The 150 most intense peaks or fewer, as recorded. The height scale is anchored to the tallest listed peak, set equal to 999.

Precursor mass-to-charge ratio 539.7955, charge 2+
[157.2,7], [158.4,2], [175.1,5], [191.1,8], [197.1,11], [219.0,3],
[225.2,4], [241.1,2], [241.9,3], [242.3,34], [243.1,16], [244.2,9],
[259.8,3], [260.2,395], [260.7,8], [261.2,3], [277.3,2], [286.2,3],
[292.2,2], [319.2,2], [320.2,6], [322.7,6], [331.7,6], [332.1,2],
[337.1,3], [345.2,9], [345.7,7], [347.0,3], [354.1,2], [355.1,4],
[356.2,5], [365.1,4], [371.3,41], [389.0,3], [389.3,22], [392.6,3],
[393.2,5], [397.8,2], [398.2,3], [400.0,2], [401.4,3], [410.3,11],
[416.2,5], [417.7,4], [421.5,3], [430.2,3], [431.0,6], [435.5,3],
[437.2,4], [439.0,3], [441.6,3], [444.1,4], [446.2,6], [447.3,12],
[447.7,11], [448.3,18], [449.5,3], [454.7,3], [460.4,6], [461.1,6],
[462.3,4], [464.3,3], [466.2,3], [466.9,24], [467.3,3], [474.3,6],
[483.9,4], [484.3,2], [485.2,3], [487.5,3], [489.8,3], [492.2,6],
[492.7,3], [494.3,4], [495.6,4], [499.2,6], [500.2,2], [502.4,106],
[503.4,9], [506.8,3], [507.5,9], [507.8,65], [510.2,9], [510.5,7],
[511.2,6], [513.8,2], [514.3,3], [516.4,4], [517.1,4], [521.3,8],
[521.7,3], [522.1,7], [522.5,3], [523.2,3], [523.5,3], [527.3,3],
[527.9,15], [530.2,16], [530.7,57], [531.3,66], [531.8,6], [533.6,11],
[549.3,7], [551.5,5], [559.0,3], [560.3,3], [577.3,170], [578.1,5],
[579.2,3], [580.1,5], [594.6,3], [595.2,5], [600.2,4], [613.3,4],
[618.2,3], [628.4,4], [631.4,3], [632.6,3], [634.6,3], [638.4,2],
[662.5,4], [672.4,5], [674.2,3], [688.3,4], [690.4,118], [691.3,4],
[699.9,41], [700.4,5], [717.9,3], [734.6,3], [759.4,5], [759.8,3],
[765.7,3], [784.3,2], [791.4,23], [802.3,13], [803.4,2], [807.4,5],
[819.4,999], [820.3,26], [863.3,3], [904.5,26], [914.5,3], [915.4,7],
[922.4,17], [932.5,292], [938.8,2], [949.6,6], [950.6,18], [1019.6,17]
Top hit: RYQEIEIK
Confidence: 99%
Chemical formula: C48H79N13O15 | Theoretical neutral mass: 1077.5819 Da | Mass error: -5.0 ppm | Bonds covered: 4 of 7 | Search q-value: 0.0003 | From protein: Uncharacterized protein (AB1Y20_011271, A0AB34IPY8) | Protein positions: 132-139 | Species: Prymnesium parvum | Order not shown by the fragments: R1-E4
Assigned peaks: 242.3 = y2-H2O, 260.2 = y2, 389.3 = y3, 466.9 = b7^2+, 502.4 = y4, 503.4 = y4 13C, 530.7 = precursor-H2O^2+, 577.3 = b4, 578.1 = b4 13C, 690.4 = b5, 691.3 = b5 13C, 791.4 = a6, 819.4 = b6, 820.3 = b6 13C, 932.5 = b7

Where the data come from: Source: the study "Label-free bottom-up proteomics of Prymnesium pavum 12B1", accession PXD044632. Source organism: Prymnesium parvum. Proteins were digested with trypsin. Precursors were fragmented using CID; instrument: Orbitrap Fusion. Expect fragment mass errors of up to 0.5 m/z.